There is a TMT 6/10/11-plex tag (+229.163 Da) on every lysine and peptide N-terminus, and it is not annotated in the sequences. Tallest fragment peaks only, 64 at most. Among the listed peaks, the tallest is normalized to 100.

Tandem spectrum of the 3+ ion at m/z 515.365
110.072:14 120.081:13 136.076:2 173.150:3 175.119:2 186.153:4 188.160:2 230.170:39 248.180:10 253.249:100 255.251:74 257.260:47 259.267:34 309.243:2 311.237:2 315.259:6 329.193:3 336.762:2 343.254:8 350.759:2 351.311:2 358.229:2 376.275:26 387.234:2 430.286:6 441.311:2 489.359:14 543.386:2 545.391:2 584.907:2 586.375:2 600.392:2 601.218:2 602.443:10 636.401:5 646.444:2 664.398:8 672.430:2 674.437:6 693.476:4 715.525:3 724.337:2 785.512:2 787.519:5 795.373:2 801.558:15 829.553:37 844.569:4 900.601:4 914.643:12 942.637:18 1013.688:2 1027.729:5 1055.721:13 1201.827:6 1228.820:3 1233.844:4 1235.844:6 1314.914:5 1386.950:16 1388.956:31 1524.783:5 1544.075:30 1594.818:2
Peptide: LKEIILK
How sure: 0.98
Chemical formula: C65[13C]12H137N12[15N]3O16 | Share of listed intensity explained: 36% | Bonds covered: 6 of 6 | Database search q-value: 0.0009 | Order not shown by the fragments: none
Peak assignments:
110.072 14 none
120.081 13 none
136.076 2 none
173.150 3 none
175.119 2 none
186.153 4 none
188.160 2 none
230.170 39 intact tag
248.180 10 none
253.249 100 none
255.251 74 none
257.260 47 none
259.267 34 none
309.243 2 none
311.237 2 none
315.259 6 a1+
329.193 3 none
336.762 2 none
343.254 8 b1+
350.759 2 b2++
351.311 2 none
358.229 2 none
376.275 26 y1+
387.234 2 none
430.286 6 none
441.311 2 none
489.359 14 y2+
543.386 2 none
545.391 2 none
584.907 2 b6++
586.375 2 none
600.392 2 int. KEI
601.218 2 none
602.443 10 y3+
636.401 5 none
646.444 2 none
664.398 8 none
672.430 2 none
674.437 6 none
693.476 4 none
715.525 3 y4+
724.337 2 none
785.512 2 none
787.519 5 none
795.373 2 none
801.558 15 a3+
829.553 37 b3+
844.569 4 y5+
900.601 4 none
914.643 12 a4+
942.637 18 b4+
1013.688 2 none
1027.729 5 a5+
1055.721 13 b5+
1201.827 6 y6+
1228.820 3 none
1233.844 4 none
1235.844 6 none
1314.914 5 none
1386.950 16 none
1388.956 31 none
1524.783 5 none
1544.075 30 p+
1594.818 2 none

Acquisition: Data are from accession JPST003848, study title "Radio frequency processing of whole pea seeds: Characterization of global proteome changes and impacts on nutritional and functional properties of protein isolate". The sample was obtained from Lathyrus oleraceus subsp. oleraceus. The sample: material: seed protein isolate. Proteins were proteolysed with trypsin. The instrument in this experiment was Q Exactive.